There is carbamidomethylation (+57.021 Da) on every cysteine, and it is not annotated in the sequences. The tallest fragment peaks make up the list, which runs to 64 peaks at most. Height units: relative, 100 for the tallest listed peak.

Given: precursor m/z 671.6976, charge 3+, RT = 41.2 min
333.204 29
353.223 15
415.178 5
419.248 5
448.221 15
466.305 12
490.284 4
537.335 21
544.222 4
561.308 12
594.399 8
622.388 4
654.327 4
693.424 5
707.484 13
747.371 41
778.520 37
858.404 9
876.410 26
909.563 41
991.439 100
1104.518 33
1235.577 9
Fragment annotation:
y8: 991.439
y6: 747.371
b9: 909.563
b8: 778.520
y9: 1104.518
y7: 876.410
y3: 448.221
b7: 707.484
y4: 561.308
int. PLAAL: 466.305
y7-H2O: 858.404
y10: 1235.577
b6: 594.399
Call: IKPLAALAMIDEGELDWK
Match probability: 99%
Mods: none | Formula: C92H149N21O27S | Monoisotopic mass: 2012.0652 Da | Matched intensity: 79% | Bond coverage: 9 of 17 | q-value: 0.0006 | Precursor neutral mass: 2012.071 Da

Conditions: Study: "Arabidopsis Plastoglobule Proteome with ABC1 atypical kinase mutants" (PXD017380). The sample was sourced from Arabidopsis thaliana. Recorded for this sample: strain: Col-0; time: 2.5 weeks growth; medium: soil, 16 hour photoperiod. Enzyme: trypsin. Instrument | Q Exactive.